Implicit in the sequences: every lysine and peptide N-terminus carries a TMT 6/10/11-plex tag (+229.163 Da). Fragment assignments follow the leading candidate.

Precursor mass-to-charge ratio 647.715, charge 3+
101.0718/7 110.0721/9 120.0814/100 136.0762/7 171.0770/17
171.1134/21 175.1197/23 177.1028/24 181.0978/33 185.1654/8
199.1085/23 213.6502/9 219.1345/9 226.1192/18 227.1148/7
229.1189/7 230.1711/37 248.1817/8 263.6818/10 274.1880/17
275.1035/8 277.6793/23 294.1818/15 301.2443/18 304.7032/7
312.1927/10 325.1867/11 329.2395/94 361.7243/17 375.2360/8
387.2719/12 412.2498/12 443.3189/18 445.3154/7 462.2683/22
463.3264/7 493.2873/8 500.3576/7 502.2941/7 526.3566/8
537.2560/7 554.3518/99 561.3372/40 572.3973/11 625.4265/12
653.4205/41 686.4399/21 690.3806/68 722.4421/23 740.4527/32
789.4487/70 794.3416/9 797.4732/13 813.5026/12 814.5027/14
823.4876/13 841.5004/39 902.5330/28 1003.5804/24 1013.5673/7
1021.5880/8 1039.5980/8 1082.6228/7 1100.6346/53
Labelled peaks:
219.1345  y2 +SL
375.2360  y3 +R
462.2683  y4 +S
561.3372  y5 +V
690.3806  y6 +E
789.4487  y7 +V
902.5330  y8 +L
1003.5804  y9 +T
502.2941  y9++
1100.6346  y10 +P
329.2395  b1 +V
554.3518  b3 +PQ
653.4205  b4 +V
740.4527  b5 +S
841.5004  b6 +T
1039.5980  b8 +PT
493.2873  y9-H2O++
1082.6228  y10-H2O
722.4421  b5-H2O
823.4876  b6-H2O
1021.5880  b8-H2O
301.2443  a1
526.3566  a3
625.4265  a4
813.5026  a6
171.1134  TP-CO internal
181.0978  TP-H2O internal
199.1085  TP internal
226.1192  PQ internal
229.1189  VE internal
294.1818  PTL-H2O internal
312.1927  PTL internal
325.1867  PQV internal
101.0718  immonium Q
230.1711  whole tag
Leading candidate: VPQVSTPTLVEVSRSL
ID confidence: 99%
Modified residues: only the fixed ones
Calculated mass: 1940.1145 Da
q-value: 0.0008
Taxon: Bos taurus
Neutral mass: 1940.123 Da
Peptide ends: one end was not made by the enzyme
Order not fixed by the main ion series: P2-Q3, S15-L16

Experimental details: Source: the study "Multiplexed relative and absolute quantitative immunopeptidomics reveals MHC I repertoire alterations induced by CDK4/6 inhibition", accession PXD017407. The biological source of the sample is Homo sapiens. The study develops a quantitative immunopeptidomics platform that uses heavy isotope-coded peptide MHC standards and TMT multiplexing to measure MHC class I peptide repertoire changes. Melanoma cell lines were treated with the CDK4/6 inhibitor palbociclib (1 or 10 µM, 72 h) or DMSO, with three biological replicates per condition pooled into TMT 6-plex runs; interferon-gamma stimulation was also profiled. MHC class I peptides immunoprecipitated with heavy-labelled hipMHC standards added, size-exclusion filtered, TMT 6-plex labelled, SP3 cleanup; C18 trap and analytical capillary column, Q Exactive HF-X. Sample conditions: strain: SK-MEL-28; material: cultured cells; extract: MHC class I immunoprecipitated peptides. The enzyme used for digestion was trypsin. Frag. method: HCD.